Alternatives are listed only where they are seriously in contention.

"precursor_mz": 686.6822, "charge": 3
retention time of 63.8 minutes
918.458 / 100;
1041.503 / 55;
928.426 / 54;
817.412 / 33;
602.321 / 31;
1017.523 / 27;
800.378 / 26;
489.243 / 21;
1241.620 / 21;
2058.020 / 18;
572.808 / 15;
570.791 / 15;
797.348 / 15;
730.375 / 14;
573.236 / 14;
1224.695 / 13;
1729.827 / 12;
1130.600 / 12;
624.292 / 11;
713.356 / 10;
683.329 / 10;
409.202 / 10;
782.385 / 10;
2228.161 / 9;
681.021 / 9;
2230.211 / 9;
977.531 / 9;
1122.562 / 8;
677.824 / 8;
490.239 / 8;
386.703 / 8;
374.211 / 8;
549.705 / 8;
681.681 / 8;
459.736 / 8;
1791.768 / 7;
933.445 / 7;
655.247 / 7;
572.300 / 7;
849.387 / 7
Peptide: DGRPM[+15.9949]NIQLVTSQIDAQR
Probability correct: 0.80
Could also be: DGRP[+15.9949]MNIQLVTSQIDAQR (0.20)
The doubt is over which residue is modified.
Protein: THO complex subunit 4 (ALYREF, Q86V81)
Residues: 172-189
Ion assignments for the leading candidate:
918.458 / 100 y8;
1041.503 / 55 b9;
928.426 / 54 b8;
817.412 / 33 y7;
602.321 / 31 y5;
1017.523 / 27 y9;
800.378 / 26 b7;
489.243 / 21 y4;
1241.620 / 21 b11;
2058.020 / 18 precursor;
572.808 / 15 ?;
570.791 / 15 b10 2+;
797.348 / 15 ?;
730.375 / 14 y6;
573.236 / 14 b5;
1224.695 / 13 ?;
1729.827 / 12 ?;
1130.600 / 12 y10;
624.292 / 11 ?;
713.356 / 10 y6-NH3;
683.329 / 10 ?;
409.202 / 10 y7 2+;
782.385 / 10 ?;
2228.161 / 9 ?;
681.021 / 9 ?;
2230.211 / 9 ?;
977.531 / 9 ?;
1122.562 / 8 b10-H2O;
677.824 / 8 ?;
490.239 / 8 ?;
386.703 / 8 ?;
374.211 / 8 y3;
549.705 / 8 ?;
681.681 / 8 ?;
459.736 / 8 y8 2+;
1791.768 / 7 ?;
933.445 / 7 b17-H2O 2+;
655.247 / 7 ?;
572.300 / 7 ?;
849.387 / 7 ?

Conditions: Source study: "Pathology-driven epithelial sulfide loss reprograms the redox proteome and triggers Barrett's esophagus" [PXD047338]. Origin (species): Homo sapiens. The sample: material: esophageal biopsy. Enzyme used for proteolysis: trypsin. Mass spectrometer used: timsTOF Pro 2.